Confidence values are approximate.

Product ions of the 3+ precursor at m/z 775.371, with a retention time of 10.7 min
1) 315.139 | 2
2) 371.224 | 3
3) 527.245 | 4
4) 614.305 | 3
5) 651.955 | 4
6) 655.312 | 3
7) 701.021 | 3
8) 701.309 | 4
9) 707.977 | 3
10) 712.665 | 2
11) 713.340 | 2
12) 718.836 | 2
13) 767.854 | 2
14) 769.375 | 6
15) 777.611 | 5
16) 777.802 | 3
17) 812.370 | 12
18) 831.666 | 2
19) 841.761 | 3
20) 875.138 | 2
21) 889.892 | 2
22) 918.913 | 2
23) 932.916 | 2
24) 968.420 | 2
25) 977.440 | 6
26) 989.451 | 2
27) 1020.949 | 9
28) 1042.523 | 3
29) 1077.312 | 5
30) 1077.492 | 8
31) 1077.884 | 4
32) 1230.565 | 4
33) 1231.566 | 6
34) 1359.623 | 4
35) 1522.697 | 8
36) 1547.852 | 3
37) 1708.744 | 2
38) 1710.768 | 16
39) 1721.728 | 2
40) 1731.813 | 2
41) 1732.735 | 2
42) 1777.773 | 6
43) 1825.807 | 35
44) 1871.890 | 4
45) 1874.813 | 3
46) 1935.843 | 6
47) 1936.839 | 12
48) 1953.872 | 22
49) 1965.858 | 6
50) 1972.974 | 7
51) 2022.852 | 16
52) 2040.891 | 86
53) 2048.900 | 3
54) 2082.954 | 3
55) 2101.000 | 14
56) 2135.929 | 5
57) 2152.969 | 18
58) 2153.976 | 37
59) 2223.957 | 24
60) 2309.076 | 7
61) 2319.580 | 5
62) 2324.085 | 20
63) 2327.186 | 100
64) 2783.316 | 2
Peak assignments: y(7) = 655.312, y(12) = 1231.566, y(13) +Q = 1359.623, y(14) +Y = 1522.697, y(15) 2+ +T = 812.370, y(16) +S = 1710.768, y(17) +D = 1825.807, y(18) +Q = 1953.872, y(18) 2+ = 977.440, y(19) +S = 2040.891, y(19) 2+ = 1020.949, y(20) +L = 2153.976, y(20) 2+ = 1077.492, b(4) = 371.224, b(6) +QD = 614.305, y(18)-H2O = 1935.843, y(18)-NH3 = 1936.839, y(18)-H2O 2+ = 968.420, y(19)-H2O = 2022.852, precursor-H2O 3+ = 769.375, precursor = 2324.085
Candidate sequences:
- VALSQDSTYQGERAYQHGGVTG - 90%
PTMs: none
Molecular formula: C98H150N30O36
Calculated mass: 2323.0829 Da
Matched intensity: 53%
Order not shown by the fragments: V1-A2, G11-Y15, Q16-G22

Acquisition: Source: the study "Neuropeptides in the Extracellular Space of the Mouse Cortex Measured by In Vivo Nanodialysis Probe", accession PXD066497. Taxonomy: Mus musculus. Digestion: none; peptides measured without protease treatment. MS used: timsTOF Pro.